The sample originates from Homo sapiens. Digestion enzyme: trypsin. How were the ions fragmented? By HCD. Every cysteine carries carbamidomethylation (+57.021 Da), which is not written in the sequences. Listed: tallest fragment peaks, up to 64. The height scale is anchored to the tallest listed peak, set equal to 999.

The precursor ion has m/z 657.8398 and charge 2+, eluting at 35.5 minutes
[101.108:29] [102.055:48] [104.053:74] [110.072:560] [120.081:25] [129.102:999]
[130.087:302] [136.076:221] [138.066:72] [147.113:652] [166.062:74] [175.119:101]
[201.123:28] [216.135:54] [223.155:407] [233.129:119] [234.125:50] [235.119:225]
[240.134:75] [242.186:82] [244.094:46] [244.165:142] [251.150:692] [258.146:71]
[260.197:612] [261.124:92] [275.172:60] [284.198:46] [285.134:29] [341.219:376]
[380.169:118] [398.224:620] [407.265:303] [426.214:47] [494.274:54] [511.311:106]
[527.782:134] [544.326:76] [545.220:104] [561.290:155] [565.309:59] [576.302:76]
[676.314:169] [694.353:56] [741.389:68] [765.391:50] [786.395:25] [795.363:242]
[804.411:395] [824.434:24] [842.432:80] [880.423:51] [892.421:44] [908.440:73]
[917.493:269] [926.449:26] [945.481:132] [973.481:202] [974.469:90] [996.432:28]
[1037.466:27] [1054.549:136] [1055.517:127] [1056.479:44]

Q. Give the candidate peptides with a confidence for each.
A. YPHIKDGEDLK
Assignment confidence: 0.99

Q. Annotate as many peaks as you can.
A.
101.11,imm K
102.06,imm E
110.07,imm H
129.10,y1-H2O
130.09,y1-NH3
136.08,imm Y
147.11,y1
233.13,a2
242.19,y2-H2O
260.20,y2
261.12,b2
380.17,b3-H2O
494.27,int HIKD
527.78,y9^2+
561.29,y5
576.30,y10^2+
676.31,y6
786.40,y7-H2O
804.41,y7
917.49,y8
1037.47,b9-H2O
1054.55,y9